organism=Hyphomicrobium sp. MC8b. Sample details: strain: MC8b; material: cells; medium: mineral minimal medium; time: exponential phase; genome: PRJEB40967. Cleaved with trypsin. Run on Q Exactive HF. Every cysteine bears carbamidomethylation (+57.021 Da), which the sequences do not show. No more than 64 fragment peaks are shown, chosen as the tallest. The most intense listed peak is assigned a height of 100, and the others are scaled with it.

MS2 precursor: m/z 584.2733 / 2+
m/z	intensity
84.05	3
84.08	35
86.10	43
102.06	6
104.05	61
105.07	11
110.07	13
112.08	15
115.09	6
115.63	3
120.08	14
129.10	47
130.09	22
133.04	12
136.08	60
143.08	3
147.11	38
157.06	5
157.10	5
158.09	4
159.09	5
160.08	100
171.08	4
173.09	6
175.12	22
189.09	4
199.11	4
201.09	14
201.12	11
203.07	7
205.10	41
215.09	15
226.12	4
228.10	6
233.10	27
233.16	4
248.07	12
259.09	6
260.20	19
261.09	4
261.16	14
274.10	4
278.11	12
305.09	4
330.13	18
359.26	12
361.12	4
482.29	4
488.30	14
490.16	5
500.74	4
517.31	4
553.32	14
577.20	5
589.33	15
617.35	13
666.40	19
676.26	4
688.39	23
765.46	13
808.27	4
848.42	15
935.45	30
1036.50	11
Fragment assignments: {"immonium E-H2O": 84.05, "immonium K-NH3": 84.08, "immonium L/I": 86.10, "immonium E": 102.06, "immonium M": 104.05, "y(1)-H2O": 129.10, "y(1)-NH3": 130.09, "immonium C(cam)": 133.04, "y(1)": 147.11, "a(2)": 205.10, "b(2)-H2O": 215.09, "b(2)": 233.10, "y(2)": 260.20, "int(AEE)": 330.13, "y(3)": 359.26, "int(CAE)": 361.12, "y(4)": 488.30, "int(CAEE)": 490.16, "y(5)": 617.35, "y(6)": 688.39, "y(7)": 848.42, "y(8)": 935.45, "y(9)": 1036.50}
Top candidate: MTSCAEEVLK [confident]
PTMs: only the fixed ones | Calculated monoisotopic mass: 1166.5311 Da | Explained intensity: 52% | Cleavages seen: 9 of 9 | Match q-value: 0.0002
Probably co-isolated: SDAEVIAHIGR/2 at m/z 584.31, with y(1) 175.12, b(2) 203.07, b(3) 274.10, y(4) 482.29, y(5) 553.32, y(6) 666.40